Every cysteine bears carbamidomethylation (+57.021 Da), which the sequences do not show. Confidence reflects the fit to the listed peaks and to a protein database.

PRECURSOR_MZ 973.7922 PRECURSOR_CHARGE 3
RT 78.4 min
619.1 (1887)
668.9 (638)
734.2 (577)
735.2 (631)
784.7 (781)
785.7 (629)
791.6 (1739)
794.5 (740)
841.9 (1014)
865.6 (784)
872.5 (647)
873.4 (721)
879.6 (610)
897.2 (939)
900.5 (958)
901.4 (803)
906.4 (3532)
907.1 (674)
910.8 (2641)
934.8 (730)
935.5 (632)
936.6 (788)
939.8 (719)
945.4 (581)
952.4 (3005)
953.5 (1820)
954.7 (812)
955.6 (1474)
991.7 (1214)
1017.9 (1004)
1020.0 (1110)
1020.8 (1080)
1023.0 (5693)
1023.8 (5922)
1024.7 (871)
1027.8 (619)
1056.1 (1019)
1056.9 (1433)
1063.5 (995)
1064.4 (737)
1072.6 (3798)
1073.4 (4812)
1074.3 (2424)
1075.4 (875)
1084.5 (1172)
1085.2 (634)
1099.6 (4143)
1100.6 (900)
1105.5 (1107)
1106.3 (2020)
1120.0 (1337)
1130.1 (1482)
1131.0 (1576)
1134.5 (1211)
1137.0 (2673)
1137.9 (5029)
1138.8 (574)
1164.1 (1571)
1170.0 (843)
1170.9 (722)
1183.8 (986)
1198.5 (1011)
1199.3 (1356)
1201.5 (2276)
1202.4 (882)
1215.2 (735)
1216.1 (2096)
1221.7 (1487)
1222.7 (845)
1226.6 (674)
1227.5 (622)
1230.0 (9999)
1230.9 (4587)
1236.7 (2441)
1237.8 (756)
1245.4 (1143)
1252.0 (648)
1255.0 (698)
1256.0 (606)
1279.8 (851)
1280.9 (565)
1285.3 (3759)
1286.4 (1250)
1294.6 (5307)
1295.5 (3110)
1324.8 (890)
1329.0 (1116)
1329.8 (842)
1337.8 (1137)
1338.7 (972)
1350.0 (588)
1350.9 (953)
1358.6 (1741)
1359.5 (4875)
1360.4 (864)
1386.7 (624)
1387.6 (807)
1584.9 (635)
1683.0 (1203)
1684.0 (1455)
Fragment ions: 794.5 y7 | 865.6 y8 | 952.4 y9 | 1099.6 y10 | 1236.7 y11 | 619.1 y11²⁺ | 791.6 y14²⁺ | 906.4 y16²⁺ | 936.6 b8 | 1584.9 b14 | 1684.0 b15 | 1063.5 b19²⁺ | 1120.0 b20²⁺ | 1285.3 b23²⁺ | 953.5 y9 isotope | 1100.6 y10 isotope | 1237.8 y11 isotope
Candidate: GFGFIEREN[Deamidated]GDDVFVHFSAIQSDGFK 80%
Observed mass: 2918.355 Da

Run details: The analysed material came from Bacillus subtilis subsp. subtilis str. 168. Experimental condition: strain: 168 trp+; material: cells (intracellular proteins); extract: Lys-C digest; method: LTQ Orbitrap Elite, CID. Fragmented by CID. Fragment masses are of low resolution, good to about 0.5 m/z.